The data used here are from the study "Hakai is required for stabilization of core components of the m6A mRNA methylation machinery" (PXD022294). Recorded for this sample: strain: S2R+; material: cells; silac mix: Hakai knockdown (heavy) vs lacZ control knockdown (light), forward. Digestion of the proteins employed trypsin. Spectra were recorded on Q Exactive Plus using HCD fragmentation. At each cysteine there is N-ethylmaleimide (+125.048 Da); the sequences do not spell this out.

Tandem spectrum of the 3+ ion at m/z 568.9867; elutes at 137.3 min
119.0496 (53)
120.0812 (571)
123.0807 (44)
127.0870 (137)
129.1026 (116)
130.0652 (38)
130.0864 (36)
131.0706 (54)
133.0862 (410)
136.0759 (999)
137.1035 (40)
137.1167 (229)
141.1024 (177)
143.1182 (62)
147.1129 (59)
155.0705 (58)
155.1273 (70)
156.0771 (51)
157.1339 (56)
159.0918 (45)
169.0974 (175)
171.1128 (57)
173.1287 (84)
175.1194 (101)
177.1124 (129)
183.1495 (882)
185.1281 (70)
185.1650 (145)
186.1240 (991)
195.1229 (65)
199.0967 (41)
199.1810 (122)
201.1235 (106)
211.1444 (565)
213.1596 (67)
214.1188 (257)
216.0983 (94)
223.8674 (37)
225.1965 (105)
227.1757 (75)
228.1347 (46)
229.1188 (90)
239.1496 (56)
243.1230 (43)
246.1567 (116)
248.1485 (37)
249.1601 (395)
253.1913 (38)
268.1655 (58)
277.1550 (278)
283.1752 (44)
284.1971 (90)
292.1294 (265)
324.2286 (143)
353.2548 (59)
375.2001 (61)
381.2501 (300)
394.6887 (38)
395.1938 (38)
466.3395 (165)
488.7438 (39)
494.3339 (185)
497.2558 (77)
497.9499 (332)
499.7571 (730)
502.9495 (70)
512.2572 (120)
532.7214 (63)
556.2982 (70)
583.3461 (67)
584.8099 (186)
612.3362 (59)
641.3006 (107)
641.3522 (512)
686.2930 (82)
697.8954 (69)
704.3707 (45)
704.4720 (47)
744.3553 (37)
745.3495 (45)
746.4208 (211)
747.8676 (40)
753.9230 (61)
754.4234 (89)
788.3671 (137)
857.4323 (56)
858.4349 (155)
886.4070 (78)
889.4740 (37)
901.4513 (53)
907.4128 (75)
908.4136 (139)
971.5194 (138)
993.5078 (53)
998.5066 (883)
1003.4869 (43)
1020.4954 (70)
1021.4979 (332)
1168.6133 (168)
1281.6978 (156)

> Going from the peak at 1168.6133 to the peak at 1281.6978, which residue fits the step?
The spacing comes out at 113.0845. That corresponds to leucine or isoleucine (L/I), residue mass 113.0841.

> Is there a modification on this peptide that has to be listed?
Yes, this peptide has deamidation on Q11.

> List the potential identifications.
NVPILGLPLFQ(+0.98)HEAR
Estimated probability: 0.99

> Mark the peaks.
m/z 186.1240: a(2)
m/z 998.5066: y(8)
m/z 499.7571: y(8)^2
m/z 120.0812: immonium F
m/z 641.3522: y(11)^2
m/z 497.9499: y(13)^3
m/z 381.2501: int PILG
m/z 214.1188: b(2)
m/z 746.4208: y(13)^2
m/z 584.8099: y(10)^2
m/z 494.3339: int PILGL
m/z 1168.6133: y(10)
m/z 1281.6978: y(11)
m/z 324.2286: int PIL
m/z 788.3671: y(6)
m/z 512.2572: y(4)
m/z 246.1567: y(2)
m/z 641.3006: y(5)
m/z 175.1194: y(1)
m/z 284.1971: int ILG
m/z 556.2982: y(9)^2
m/z 697.8954: y(12)^2
m/z 375.2001: y(3)
m/z 268.1655: int GLP
m/z 901.4513: y(7)
m/z 283.1752: a(3)
m/z 395.1938: y(6)^2 iso1
m/z 394.6887: y(6)^2